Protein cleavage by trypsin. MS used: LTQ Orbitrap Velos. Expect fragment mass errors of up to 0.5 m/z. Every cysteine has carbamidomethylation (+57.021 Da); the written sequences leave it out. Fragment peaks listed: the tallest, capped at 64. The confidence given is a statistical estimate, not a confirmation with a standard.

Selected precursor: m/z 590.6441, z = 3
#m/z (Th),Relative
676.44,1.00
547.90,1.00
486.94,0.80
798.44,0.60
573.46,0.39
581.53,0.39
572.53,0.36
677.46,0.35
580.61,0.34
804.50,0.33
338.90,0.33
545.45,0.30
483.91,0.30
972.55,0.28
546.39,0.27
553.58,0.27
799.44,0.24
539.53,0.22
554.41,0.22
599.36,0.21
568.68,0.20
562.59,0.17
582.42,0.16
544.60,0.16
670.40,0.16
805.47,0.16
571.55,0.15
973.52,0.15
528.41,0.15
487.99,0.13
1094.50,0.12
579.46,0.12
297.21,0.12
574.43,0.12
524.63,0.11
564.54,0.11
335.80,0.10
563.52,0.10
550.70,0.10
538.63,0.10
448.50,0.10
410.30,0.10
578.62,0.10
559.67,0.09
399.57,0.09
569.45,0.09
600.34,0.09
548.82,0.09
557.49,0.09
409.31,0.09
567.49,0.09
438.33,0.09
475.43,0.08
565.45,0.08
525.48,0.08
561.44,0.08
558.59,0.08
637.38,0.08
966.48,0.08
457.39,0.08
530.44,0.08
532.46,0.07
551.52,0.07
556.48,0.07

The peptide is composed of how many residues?
Length: 17 residues.

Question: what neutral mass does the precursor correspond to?
The expression (m/z − 1.00728) × 3 evaluates to 1768.910 Da.

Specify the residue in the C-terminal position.
The residue is arginine (R).

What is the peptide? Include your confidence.
KDNVAAAQPAQPGLFSR 0.99

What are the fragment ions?
409.31 is y3; 579.46 is y5; 676.44 is y6; 338.90 is y6++; 804.50 is y7; 438.33 is y8++; 972.55 is y9; 486.94 is y9++; 457.39 is b4; 528.41 is b5; 599.36 is b6; 670.40 is b7; 335.80 is b7++; 448.50 is b9++; 966.48 is b10; 483.91 is b10++; 1094.50 is b11; 547.90 is b11++; 798.44 is b8 or b16++; 600.34 is b6 13C; 677.46 is y6 13C; 805.47 is y7 13C; 973.52 is y9 13C

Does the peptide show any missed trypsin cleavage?
1 missed: after K1.